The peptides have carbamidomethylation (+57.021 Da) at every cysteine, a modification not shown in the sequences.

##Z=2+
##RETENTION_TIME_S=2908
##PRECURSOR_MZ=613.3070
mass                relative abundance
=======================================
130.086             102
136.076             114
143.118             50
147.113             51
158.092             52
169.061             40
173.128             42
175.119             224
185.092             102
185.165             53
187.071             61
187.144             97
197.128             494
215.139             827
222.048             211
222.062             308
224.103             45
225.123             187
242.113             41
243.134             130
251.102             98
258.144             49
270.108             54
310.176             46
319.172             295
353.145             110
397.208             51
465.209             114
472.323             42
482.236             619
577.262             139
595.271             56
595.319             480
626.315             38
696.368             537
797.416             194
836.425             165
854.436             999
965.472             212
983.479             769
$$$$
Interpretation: EIEGTTLYGSR
Est. probability: 99%
Formula: C52H84N14O20
Error: +0.7 ppm
Backbone bonds with an ion: 8 of 10
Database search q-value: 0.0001
Order taken from the database: E1-I2, G9-S10
Identified fragments: 175.119 y1, 319.172 y3, 482.236 y4, 595.319 y5, 696.368 y6, 797.416 y7, 854.436 y8, 983.479 y9, 243.134 b2, 158.092 y1-NH3, 465.209 y4-NH3, 836.425 y8-H2O, 965.472 y9-H2O, 225.123 b2-H2O, 215.139 a2, 169.061 int(EG-H2O), 187.071 int(EG), 136.076 imm(Y)

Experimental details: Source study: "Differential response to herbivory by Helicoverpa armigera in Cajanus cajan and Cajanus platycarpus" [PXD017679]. Sample origin: Cajanus cajan. Sample conditions: material: leaf. Proteolytic enzyme: trypsin. Acquisition instrument: Q Exactive HF.